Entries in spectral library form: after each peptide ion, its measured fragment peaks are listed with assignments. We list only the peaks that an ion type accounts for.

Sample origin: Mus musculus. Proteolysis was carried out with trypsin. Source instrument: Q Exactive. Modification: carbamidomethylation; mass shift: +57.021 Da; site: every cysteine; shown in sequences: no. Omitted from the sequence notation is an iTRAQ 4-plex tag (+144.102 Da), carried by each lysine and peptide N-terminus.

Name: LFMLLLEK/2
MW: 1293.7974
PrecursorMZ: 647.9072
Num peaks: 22
102.0550 64 E immonium
120.0810 318 F immonium
145.1080 350 cleaved tag
199.1800 52 int LL-CO
227.1750 67 int LL
230.1980 117 a1
245.1310 53 int ML
258.1930 306 b1
279.1150 76 int FM
291.2150 999 y1
392.2000 158 int FML
402.2460 127 y2-H2O
405.2610 245 b2
420.2580 438 y2
505.2860 94 int FMLL
508.3070 162 a3
533.3420 429 y3
536.3030 402 b3
759.5080 247 y5
762.4720 91 b5
890.5500 155 y6
1037.6200 211 y7
Certainty: 99%

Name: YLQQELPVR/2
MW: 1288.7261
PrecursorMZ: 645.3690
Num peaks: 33
102.0550 98 E immonium
136.0760 173 Y immonium
145.1080 629 cleaved tag
158.0920 127 y1-NH3
169.1340 178 int PV-CO
175.1190 795 y1
197.1290 160 int PV
240.0980 95 int QE-H2O
242.1500 67 int LQ
257.1600 69 y2-NH3
258.1080 91 int QE
280.1780 192 a1
308.1730 474 b1
354.2130 495 y3-NH3
371.2400 407 y3
386.1660 66 int QQE
421.2570 185 b2
467.2970 76 y4-NH3
484.3240 560 y4
499.2510 119 int LQQE
521.3210 76 a3
549.3150 271 b3
613.3670 192 y5
636.8580 99 prec-NH3 2+
677.3740 221 b4
724.4010 78 y6-NH3
741.4260 413 y6
806.4170 327 b5
851.4740 117 y7-H2O
852.4610 174 y7-NH3
869.4850 563 y7
919.5030 99 b6
982.5680 999 y8
Certainty: 99%

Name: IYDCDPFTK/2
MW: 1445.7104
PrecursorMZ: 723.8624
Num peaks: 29
120.0810 28 F immonium
136.0760 46 Y immonium
145.1080 312 cleaved tag
185.0930 16 int DP-CO
213.0870 51 int DP
217.1330 30 int PF-CO
230.1980 92 a1
245.1280 31 int PF
258.1930 144 b1
276.0640 25 int DC
291.2150 339 y1
328.1650 17 int PFT-H2O
346.1760 24 int PFT
374.2520 40 y2-H2O
391.0910 21 int DCD
392.2620 374 y2
421.2570 39 b2
536.2840 228 b3
539.3310 118 y3
554.1540 22 int YDCD
618.3740 74 y4-H2O
636.3840 999 y4
668.3200 28 a4
696.3150 33 b4
751.4120 25 y5
811.3420 256 b5
911.4420 51 y6
1026.4690 43 y7
1189.5310 72 y8
Certainty: 99%

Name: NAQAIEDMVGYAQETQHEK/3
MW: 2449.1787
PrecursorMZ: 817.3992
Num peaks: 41
104.0530 113 M immonium
110.0710 494 H immonium
136.0760 504 Y immonium
145.1090 143 cleaved tag
193.0970 108 int GY-CO
200.1030 101 int AQ
221.0920 54 int GY
227.0660 61 int ED-H2O
245.0770 114 int ED
259.1520 127 b1
279.1610 67 y3 2+
291.2150 509 y1
330.1890 102 b2
358.1600 74 int IED
402.2470 148 y2-H2O
420.2570 378 y2
430.2520 75 a3
458.2480 451 b3
501.2910 66 a4
513.7520 68 y7-NH3 2+
529.2850 771 b4
557.3160 432 y3
614.3760 55 a5
642.3700 390 b5
667.3640 56 y4-H2O
668.3500 140 y4-NH3
685.3760 71 y4
771.4120 178 b6
786.4230 217 y5
869.4120 54 b7-NH3
886.4390 999 b7
897.4570 72 y6-H2O
915.4690 169 y6
1017.4790 294 b8
1025.5120 49 y7-H2O
1026.4969 120 y7-NH3
1043.5220 79 y7
1114.5620 156 y8
1116.5500 61 b9
1173.5660 106 b10
1334.6429 143 y10
Certainty: 99%

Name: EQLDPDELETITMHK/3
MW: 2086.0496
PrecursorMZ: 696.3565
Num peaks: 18
102.0550 87 E immonium
110.0710 133 H immonium
145.1080 311 cleaved tag
214.6410 77 y2 2+
246.1560 62 a1
274.1520 116 b1
291.2150 999 y1
342.1290 121 int PDE
402.2110 139 b2
428.2720 264 y2
515.2950 162 b3
559.3150 134 y3
630.3220 815 b4
660.3630 274 y4
773.4480 76 y5
842.4020 207 b6
874.4980 96 y6
971.4440 310 b7
Certainty: 99%

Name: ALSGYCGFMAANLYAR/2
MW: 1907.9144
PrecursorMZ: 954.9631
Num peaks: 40
120.0810 159 F immonium
133.0430 83 C(cam) immonium
136.0760 289 Y immonium
145.1080 592 cleaved tag
158.0930 129 y1-NH3
175.1190 589 y1
188.1510 611 a1
216.1460 999 b1
228.1340 89 int NL
229.1290 116 y2-NH3
246.1550 212 y2
257.1240 89 int AAN
299.1700 102 int ANL
301.2350 168 a2
329.2290 292 b2
365.1270 140 int CGF
370.2080 78 int AANL
388.2670 203 a3
392.1910 129 y3-NH3
398.2520 301 b3-H2O
409.2190 143 y3
416.2620 275 b3
455.2730 253 b4-H2O
473.2830 369 b4
522.3030 125 y4
608.3530 307 a5
636.3470 292 b5
707.3800 160 y6
778.4230 174 y7
796.3750 115 b6
853.3990 218 b7
909.4600 199 y8
972.4720 128 a8
1000.4670 130 b8
1056.5250 71 y9
1113.5520 297 y10
1273.5780 351 b11
1436.6429 75 y12
1493.6720 210 y13
1580.6960 273 y14
Certainty: 99%